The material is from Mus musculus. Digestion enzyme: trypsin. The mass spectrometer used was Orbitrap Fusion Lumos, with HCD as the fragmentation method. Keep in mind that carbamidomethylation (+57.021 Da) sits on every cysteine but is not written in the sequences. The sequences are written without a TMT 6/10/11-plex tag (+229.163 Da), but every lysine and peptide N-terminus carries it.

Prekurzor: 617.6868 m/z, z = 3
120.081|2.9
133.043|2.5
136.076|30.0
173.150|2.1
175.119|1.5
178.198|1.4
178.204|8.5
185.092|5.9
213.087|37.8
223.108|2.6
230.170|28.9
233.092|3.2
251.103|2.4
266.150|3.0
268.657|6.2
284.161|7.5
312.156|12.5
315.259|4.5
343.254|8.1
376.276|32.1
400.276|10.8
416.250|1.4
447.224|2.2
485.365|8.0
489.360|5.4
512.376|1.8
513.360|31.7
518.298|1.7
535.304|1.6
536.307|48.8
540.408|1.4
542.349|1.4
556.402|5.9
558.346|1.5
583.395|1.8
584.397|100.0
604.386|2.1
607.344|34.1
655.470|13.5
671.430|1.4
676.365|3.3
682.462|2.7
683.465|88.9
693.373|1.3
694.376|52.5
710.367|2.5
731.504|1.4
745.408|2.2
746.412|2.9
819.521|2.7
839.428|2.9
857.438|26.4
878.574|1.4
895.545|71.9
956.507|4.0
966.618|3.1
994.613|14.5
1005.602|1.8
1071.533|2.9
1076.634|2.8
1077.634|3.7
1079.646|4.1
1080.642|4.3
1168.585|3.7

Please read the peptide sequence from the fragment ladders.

Precursor neutral mass is 1850.039 Da (m/z 617.6868, charge state 3+).

y series | from C-terminus | start H2O + H+ (19.018):
y1 376.276: +357.258 = K(+229.16)
y2 536.307: +160.031 = C(+57.02)
y3 607.344: +71.037 = A
y4 694.376: +87.032 = S
y5 857.438: +163.062 = Y
y6 956.507: +99.069 = V
y7 1071.533: +115.026 = D
y8 1168.585: +97.052 = P
Subtract the last y ion from the whole peptide (MH+): 682.46 = unidentified residues

b ions read from the N-terminal end; the starting point is a proton (1.007):
b1 343.254: +342.247 = L/I with the terminal +229.16
b2 400.276: +57.022 = G
b3 513.360: +113.084 = L/I
b4 584.397: +71.037 = A
b5 683.465: +99.068 = V
b7 895.545: +212.080 = a gap that may be D + P (this step gives no order)
b8 994.613: +99.068 = V

Result: IGIAVPDVYSACK, 1850.038 Da (calculated). The mass differences alone cannot distinguish L from I.

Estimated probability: 0.99
Interpreted peaks:
- 133.043: imm. C(cam)
- 136.076: imm. Y
- 185.092: internal PD-CO
- 213.087: internal PD
- 223.108: internal YS-CO
- 230.170: whole tag
- 233.092: internal YS-H2O
- 251.103: internal YS
- 268.657: y2++
- 312.156: internal VPD
- 315.259: a1
- 343.254: b1
- 376.276: y1
- 400.276: b2
- 485.365: a3
- 513.360: b3
- 518.298: y2-H2O
- 536.307: y2
- 556.402: a4
- 584.397: b4
- 607.344: y3
- 655.470: a5
- 676.365: y4-H2O
- 683.465: b5
- 694.376: y4
- 839.428: y5-H2O
- 857.438: y5
- 895.545: b7
- 956.507: y6
- 966.618: a8
- 994.613: b8
- 1071.533: y7
- 1168.585: y8